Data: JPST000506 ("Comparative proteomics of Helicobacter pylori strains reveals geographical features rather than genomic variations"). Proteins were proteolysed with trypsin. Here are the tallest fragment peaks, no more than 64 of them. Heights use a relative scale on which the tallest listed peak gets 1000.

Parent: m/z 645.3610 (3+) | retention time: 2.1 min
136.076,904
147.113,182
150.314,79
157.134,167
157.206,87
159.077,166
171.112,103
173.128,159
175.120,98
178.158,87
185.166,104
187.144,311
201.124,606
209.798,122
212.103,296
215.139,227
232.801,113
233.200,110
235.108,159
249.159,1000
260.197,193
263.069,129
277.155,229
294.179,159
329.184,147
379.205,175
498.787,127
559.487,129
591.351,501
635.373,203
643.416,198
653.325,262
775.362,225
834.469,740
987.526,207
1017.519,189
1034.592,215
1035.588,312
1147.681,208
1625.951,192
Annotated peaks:
136.076	Y immonium
147.113	y1
173.128	LS-CO internal
187.144	TL-CO internal
201.124	LS internal
212.103	PN internal
215.139	TL internal
249.159	a2
260.197	y2
277.155	b2
635.373	y5
834.469	y7
987.526	b9
1034.592	y9
1147.681	y10
Best hit: LYTPNPTLSLAQFLDLK
Assignment confidence: confident
Other possibilities: none
PTMs: none; Formula: C91H144N20O26; Monoisotopic mass: 1933.0561 Da; Precursor error: +2.6 ppm; Matched intensity: 58%; Bond coverage: 8 of 16; Organism: Helicobacter pylori; Precursor neutral mass: 1933.061 Da; Residues the ladder does not order: L1-Y2, T3-T7, A11-Q12, F13-D15